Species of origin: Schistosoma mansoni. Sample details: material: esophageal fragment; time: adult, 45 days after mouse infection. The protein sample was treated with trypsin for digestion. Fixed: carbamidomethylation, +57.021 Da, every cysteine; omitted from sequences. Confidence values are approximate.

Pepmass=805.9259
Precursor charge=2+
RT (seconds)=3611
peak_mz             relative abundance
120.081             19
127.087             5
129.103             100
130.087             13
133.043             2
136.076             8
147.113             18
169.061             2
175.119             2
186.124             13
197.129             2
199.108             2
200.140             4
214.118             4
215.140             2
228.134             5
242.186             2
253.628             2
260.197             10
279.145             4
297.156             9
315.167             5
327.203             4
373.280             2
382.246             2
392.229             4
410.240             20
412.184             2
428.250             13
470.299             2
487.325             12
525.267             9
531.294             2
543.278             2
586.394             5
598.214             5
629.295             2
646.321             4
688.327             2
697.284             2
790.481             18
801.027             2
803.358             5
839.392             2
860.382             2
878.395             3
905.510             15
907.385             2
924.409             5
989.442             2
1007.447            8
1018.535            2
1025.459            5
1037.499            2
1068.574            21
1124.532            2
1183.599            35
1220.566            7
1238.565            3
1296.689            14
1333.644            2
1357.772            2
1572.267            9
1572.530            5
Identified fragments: y1 +K 147.11, y2 +I 260.20, y3 +L 373.28, y4 +N 487.33, y5 +V 586.39, y7 +GF 790.48, y8 +D 905.51, y9 +Y 1068.57, y10 +D 1183.60, y11 +L 1296.69, b3 +EGK 315.17, b4 +L 428.25, b5 +D 543.28, b8 +YDG 878.40, b9 +F 1025.46, b10 +V 1124.53, b11 +N 1238.57, y1-H2O 129.10, y1-NH3 130.09, y2-H2O 242.19, y4-NH3 470.30, b2-H2O 169.06, b3-H2O 297.16, b4-H2O 410.24, b5-H2O 525.27, b6-H2O 688.33, b7-H2O 803.36, b8-H2O 860.38, b9-H2O 1007.45, b11-H2O 1220.57, b12-H2O 1333.64, internal-GK 186.12, internal-NL-CO 200.14, internal-VN 214.12, internal-NL 228.13, internal-VNL 327.20, imm F 120.08, imm Y 136.08
Peptide call: EGKLDYDGFVNLIK
Confidence: confident
Also possible: -
Share of listed intensity explained: 85%; Backbone bonds with an ion: 11 of 13; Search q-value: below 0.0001; Order not fixed by the main ion series: E1-K3